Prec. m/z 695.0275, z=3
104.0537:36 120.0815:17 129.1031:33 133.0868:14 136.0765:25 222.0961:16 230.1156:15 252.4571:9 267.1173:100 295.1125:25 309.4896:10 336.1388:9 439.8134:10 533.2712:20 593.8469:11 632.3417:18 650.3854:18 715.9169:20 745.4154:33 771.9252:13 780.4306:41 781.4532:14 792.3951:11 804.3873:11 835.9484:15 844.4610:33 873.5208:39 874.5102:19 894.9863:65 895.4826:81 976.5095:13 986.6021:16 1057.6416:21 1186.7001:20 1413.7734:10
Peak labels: y4 533.2712, y5 632.3417, y7 873.5208, y8 986.6021, y9 1057.6416, y10++ 593.8469, y11++ 650.3854, y13++ 780.4306, y14++ 844.4610, y15++ 894.9863, y16++ 976.5095, b2 295.1125, y12-NH3 1413.7734, y13-NH3++ 771.9252, y14-NH3++ 835.9484, a2 267.1173, TQ internal 230.1156, M immonium 104.0537, Y immonium 136.0765, y15++ isotope 895.4826
Putative peptide: MYTQEMLEAIKLVEQTR (confident, 99%)
Modifications: none
Monoisotopic mass: 2082.0489 Da
Precursor error: +5.6 ppm
Precursor neutral mass: 2082.061 Da

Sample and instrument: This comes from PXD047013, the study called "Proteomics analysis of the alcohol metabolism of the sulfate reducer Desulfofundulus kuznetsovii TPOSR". The biological source of the sample is Desulfofundulus sp. TPOSR. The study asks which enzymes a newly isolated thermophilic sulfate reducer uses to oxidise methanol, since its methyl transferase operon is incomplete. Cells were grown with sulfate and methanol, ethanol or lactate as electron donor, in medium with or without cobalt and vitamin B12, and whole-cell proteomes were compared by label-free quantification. Sample conditions: strain: TPOSR (DSM 110707); genome: GCF_011393055.1; material: cells; treatment: lactate (20 mM) as electron donor; time: mid-exponential phase. Proteins were subjected to digestion with trypsin. MS/MS on Orbitrap Exploris 480, fragmentation by HCD.